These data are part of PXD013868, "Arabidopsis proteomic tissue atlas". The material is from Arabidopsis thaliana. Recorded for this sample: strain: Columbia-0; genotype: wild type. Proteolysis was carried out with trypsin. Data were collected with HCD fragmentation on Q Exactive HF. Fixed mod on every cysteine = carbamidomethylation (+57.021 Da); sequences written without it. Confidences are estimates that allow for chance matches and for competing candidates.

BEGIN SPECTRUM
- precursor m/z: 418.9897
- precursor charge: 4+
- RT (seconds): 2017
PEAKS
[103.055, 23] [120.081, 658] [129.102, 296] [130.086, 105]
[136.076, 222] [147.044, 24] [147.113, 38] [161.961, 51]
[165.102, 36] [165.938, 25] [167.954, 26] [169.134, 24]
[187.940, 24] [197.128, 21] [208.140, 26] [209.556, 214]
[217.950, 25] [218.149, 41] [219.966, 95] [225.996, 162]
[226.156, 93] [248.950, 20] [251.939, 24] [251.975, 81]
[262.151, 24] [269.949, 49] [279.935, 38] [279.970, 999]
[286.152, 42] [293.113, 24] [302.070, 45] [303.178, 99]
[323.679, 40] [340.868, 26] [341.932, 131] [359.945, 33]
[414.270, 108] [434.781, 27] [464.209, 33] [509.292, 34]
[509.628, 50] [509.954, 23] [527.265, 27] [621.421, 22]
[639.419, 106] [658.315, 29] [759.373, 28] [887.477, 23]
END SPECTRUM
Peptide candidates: {"FCRPIMTKPKPVAK": "99%"}
Formula: C76H129N21O17S2 | Share of listed intensity explained: 34% | Bond coverage: 7 of 13 | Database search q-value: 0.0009 | Precursor neutral mass: 1671.930 Da
Peak identities: 120.081 = immonium F, 129.102 = y1-18, 414.270 = y4, 639.419 = y6, 130.086 = y1-17, 509.628 = y13^3+i, 218.149 = y2, 147.113 = y1, 509.292 = y13^3, 464.209 = b3, 434.781 = y8^2